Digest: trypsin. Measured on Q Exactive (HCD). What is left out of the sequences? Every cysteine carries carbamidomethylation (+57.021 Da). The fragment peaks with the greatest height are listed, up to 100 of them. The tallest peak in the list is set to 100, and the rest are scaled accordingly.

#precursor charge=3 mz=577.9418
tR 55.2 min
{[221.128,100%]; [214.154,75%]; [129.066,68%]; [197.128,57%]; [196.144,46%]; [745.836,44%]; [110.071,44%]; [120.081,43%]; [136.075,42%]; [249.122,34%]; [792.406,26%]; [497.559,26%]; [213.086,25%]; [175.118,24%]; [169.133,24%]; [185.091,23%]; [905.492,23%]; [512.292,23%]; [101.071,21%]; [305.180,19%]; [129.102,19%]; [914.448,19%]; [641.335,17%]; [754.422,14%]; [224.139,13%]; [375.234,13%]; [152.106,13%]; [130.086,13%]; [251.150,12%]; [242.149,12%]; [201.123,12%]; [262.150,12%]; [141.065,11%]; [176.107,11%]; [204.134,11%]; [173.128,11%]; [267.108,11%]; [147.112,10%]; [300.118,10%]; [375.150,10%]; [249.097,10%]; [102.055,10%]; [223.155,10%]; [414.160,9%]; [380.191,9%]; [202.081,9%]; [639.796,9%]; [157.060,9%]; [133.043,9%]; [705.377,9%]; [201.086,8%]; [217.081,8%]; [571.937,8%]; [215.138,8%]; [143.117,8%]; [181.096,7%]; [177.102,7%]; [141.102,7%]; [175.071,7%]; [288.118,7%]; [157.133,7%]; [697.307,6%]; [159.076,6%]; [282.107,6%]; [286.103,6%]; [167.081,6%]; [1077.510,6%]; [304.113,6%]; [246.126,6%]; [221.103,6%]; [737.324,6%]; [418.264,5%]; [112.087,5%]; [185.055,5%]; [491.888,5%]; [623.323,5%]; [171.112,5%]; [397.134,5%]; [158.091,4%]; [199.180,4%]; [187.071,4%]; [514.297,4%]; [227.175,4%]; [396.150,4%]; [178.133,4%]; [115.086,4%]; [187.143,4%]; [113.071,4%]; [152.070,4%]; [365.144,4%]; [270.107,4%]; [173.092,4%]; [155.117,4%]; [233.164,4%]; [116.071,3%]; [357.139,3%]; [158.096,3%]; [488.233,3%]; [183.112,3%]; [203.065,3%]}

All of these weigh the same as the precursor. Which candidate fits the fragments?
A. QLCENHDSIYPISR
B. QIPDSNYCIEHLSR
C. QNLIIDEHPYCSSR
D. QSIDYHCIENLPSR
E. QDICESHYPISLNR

QIPDSNYCIEHLSR, option B.

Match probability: 99%
Fragment matches: 101.071 (a1); 102.055 (immonium E); 110.071 (immonium H); 112.087 (immonium R-NH3); 133.043 (immonium C(cam)); 136.075 (immonium Y); 158.091 (y1-NH3); 175.118 (y1); 214.154 (a2); 224.139 (b2-H2O); 242.149 (b2); 262.150 (y2); 282.107 (internal PDS-H2O); 300.118 (internal PDS); 365.144 (internal SNY); 375.234 (y3); 380.191 (internal IEH); 414.160 (internal PDSN); 497.559 (y12+++); 512.292 (y4); 571.937 (p-H2O+++); 623.323 (y5-H2O); 639.796 (y10++); 641.335 (y5); 697.307 (y11++); 737.324 (y12-NH3++); 745.836 (y12++); 754.422 (y6); 914.448 (y7); 1077.510 (y8)